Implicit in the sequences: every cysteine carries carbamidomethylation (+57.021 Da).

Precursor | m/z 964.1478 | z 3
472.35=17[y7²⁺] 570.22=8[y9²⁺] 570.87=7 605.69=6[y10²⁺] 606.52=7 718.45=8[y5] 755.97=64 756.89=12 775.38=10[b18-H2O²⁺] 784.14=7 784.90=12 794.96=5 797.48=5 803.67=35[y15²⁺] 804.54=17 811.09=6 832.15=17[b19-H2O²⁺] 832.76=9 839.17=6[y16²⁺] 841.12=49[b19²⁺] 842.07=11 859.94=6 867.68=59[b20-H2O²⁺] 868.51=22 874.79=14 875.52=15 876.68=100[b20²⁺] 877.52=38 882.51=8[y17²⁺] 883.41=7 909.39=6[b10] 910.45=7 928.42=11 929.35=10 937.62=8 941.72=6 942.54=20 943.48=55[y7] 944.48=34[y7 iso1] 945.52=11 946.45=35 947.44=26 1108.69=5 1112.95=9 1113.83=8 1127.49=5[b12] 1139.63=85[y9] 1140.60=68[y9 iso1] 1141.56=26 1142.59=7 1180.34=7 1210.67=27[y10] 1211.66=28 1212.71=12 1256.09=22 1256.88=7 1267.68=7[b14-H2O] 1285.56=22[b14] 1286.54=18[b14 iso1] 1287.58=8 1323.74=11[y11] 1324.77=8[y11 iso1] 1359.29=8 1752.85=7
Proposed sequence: GPTSDGHTGVAFSAPGGAIAPVPQWTQQR
Conf.: strong
Runners-up: nothing close
PTMs: none
Calculated monoisotopic mass: 2889.4158 Da
Matched intensity: 55%
Backbone bonds with an ion: 9 of 28
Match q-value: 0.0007
Protein match: tripeptidyl-peptidase II (CHLRE_16g675350v5, A0A2K3CVF8)
Location: 509-537
Neutral mass: 2889.422 Da

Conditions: Sample organism: Chlamydomonas reinhardtii. Sample conditions: run type: fraction series; strain: UTEX 2337 (cell wall-less); material: whole cells; extract: nuclear extract (CelLytic PN kit); method: size exclusion fractionation (BioSep-SEC-s4000), Orbitrap Fusion; fraction: 14. Proteolytic enzyme: trypsin. Expect fragment mass errors of up to 0.5 m/z.